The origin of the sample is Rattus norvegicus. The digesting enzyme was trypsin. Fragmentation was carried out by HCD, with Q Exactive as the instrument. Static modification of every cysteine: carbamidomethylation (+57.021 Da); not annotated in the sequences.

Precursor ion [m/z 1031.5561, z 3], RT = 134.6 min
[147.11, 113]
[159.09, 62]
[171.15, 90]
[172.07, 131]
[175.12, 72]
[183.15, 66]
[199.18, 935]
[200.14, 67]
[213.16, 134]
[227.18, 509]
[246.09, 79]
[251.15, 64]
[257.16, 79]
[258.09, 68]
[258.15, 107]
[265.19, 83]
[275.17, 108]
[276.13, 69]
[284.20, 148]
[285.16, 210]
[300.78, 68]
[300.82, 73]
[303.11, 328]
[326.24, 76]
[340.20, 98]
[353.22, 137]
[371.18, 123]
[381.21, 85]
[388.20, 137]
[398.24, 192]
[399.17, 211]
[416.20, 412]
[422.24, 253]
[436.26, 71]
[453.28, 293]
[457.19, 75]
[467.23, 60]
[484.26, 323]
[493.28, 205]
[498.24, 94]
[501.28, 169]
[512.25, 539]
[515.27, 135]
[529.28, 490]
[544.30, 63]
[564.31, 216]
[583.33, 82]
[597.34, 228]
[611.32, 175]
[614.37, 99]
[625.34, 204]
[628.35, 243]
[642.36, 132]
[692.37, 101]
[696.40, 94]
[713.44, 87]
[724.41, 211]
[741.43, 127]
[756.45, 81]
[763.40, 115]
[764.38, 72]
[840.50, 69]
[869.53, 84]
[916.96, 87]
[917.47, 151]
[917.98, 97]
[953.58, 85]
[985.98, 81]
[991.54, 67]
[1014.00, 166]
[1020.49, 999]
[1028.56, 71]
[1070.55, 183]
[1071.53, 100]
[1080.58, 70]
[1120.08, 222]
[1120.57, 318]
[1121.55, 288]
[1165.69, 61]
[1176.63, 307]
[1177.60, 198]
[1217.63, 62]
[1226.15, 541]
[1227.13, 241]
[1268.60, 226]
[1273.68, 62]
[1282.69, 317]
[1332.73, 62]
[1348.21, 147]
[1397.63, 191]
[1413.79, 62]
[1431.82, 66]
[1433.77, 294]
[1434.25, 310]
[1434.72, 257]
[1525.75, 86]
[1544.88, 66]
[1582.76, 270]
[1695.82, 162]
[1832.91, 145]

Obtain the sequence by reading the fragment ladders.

Precursor m/z 1031.5561, charge 3+, neutral mass 3091.646 Da.

In the y series, reading runs from the C-terminus and begins at water plus a proton (19.018):
y1 147.11: +128.09 = K
y2 275.17: +128.06 = Q
y3 422.24: +147.07 = F
y4 493.28: +71.04 = A
y5 564.31: +71.03 = A
y6 692.37: +128.06 = Q
y7 763.40: +71.03 = A
y9 1020.49: +257.09 = a gap, perhaps C(+57.02) + P, or E + Q
y10 1121.55: +101.06 = T
y11 1268.60: +147.05 = F
y12 1397.63: +129.03 = E
y14 1582.76: +185.13 = a gap, perhaps G + K
y16 1832.91: +250.15 = a gap, perhaps H + L/I
From the last y ion to the whole peptide (MH+): 1259.74 = an open gap

Reading the b ions from the N-terminus, with a proton (1.007) as the start:
b2 227.18: +226.17 = possibly L/I + L/I
b3 284.20: +57.02 = G
b4 398.24: +114.04 = N
b5 529.28: +131.04 = M
b6 642.36: +113.08 = L/I
b7 741.43: +99.07 = V
b9 953.58: +212.15 = a gap, perhaps L/I + V

Between the cleavages of b 953.58 and y 1832.91, by the precursor mass: 307.17 = an open gap

Partial sequence: [226.17 Da]GNMLV[212.15 Da][307.17 Da][250.15 Da][185.13 Da]EFT[257.09 Da]AQAAFQK. L = Leu or Ile.

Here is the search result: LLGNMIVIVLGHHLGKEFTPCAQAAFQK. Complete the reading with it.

- LL: calculated 226.168, observed 226.17
- IV: calculated 212.152, observed 212.15
- LGH: calculated 307.164, observed 307.17
- HL: calculated 250.143, observed 250.15
- GK: calculated 185.116, observed 185.13
- PC(+57.02): calculated 257.083, observed 257.09
Calculated mass 3091.646 Da; observed 3091.646 Da.

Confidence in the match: very high
Annotated peaks: y9 1020.49, a2 199.18, y22^2 1226.15, b5-17 512.25, b2 227.18, b5 529.28, LGNM internal 416.20, GNM internal 303.11, y23^2 1282.69, y21^2 1176.63, y26^2 1433.77, y10 1121.55, y14 1582.76, y3 422.24, y11 1268.60, y20^2 1120.08, y5 564.31, b7-17 724.41, LGN internal 285.16, y4 493.28, b6-17 625.34, b4 398.24, y12 1397.63, y19^2 1070.55, a5 501.28, y18^2 1014.00, y15 1695.82, y16^2 isotope 917.47, b3 284.20, y24^2 1348.21, y16 1832.91, IV internal 213.16, b6 642.36, GN internal 172.07, b7 741.43, y7 763.40, y1 147.11, y2 275.17, y2-17 258.15, y6 692.37, a6 614.37, y16^2 916.96, a7 713.44, y13 1525.75, b9 953.58, b4-17 381.21, NM internal 246.09, y2-18 257.16, IVI internal 326.24, PCAQ internal 457.19, b19-17^2 1028.56, FQ internal 276.13, PC internal 258.09, HL internal 251.15, y22-17^2 1217.63, y23-18^2 1273.68